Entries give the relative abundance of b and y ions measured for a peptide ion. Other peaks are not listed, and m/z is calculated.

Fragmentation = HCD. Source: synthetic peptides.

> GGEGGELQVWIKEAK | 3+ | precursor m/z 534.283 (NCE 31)
115.050 40 b2
147.113 56 y1
218.150 29 y2
244.093 39 b3
387.729 6 y6++
437.263 9 y7++
475.287 21 y4
501.293 6 y8++
557.835 34 y9++
588.372 10 y5
622.356 9 y10++
650.867 34 y11++
679.377 100 y12++
743.899 10 y13++
774.451 34 y6
873.519 35 y7
1001.578 8 y8

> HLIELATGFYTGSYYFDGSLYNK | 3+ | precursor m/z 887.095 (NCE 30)
147.113 24 y1
261.156 48 y2
339.203 14 b6++
424.219 21 y3
493.277 17 b4
606.361 20 b5
624.335 18 y5
677.398 51 b6
681.357 19 y6
778.446 17 b7
796.384 62 y7
835.467 57 b8
943.452 91 y8
982.536 100 b9
1106.515 81 y9
1145.599 49 b10

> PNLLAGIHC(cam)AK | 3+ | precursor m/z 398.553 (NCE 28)
147.113 16 y1
212.103 59 b2
218.150 4 y2
258.123 46 y4++
314.665 7 y5++
325.187 38 b3
343.176 22 y6++
378.181 37 y3
378.695 66 y7++
408.740 4 b8++
435.237 56 y8++
438.271 10 b4
488.755 5 b9++
491.779 33 y9++
509.308 4 b5
515.240 80 y4
524.274 4 b10++
548.800 32 y10++
566.330 18 b6
679.414 3 b7
685.345 61 y6
756.382 100 y7
869.466 45 y8